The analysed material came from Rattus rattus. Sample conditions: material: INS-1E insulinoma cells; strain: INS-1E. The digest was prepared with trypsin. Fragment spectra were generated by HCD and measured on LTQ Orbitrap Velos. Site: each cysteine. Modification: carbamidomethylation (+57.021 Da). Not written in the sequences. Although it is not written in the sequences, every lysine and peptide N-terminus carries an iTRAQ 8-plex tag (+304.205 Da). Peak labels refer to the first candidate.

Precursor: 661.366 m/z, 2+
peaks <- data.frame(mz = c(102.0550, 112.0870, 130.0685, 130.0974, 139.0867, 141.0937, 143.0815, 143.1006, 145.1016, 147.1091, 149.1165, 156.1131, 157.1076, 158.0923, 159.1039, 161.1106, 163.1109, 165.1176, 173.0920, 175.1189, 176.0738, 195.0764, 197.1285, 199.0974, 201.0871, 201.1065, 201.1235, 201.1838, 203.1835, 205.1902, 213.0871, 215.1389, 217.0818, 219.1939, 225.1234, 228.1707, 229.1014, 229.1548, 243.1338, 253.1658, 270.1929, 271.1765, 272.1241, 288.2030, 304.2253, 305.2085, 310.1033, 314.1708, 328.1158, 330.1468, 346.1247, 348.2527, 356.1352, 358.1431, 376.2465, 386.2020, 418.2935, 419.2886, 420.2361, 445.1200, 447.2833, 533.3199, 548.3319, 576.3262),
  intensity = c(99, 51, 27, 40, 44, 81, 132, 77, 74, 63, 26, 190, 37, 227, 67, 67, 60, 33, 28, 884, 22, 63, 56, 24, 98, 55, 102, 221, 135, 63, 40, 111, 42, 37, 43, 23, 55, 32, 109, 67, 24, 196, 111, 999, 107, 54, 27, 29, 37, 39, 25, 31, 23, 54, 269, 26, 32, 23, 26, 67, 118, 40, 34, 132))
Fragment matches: y1 +R (175.12) | y2 +I (288.20) | b1 +A (376.25) | b2 +A (447.28) | b3 +E (576.33) | y1-H2O (157.11) | y1-NH3 (158.09) | y2-H2O (270.19) | y2-NH3 (271.18) | y3-NH3 (386.20) | a1 (348.25) | a2 (419.29) | a3 (548.33) | int AE-CO (173.09) | int AE (201.09) | int EL-CO (215.14) | int TD (217.08) | int EL-H2O (225.12) | int EL (243.13) | int AEL (314.17) | int ETD-H2O (328.12) | int ETD (346.12) | immonium E (102.06) | immonium R-NH3 (112.09) | tag ion (305.21)
Candidate: AAELETDIR
Probability correct: 99%
Not ruled out: none
Calculated monoisotopic mass: 1320.7192 Da; Explained intensity: 60%; Bonds covered: 5 of 8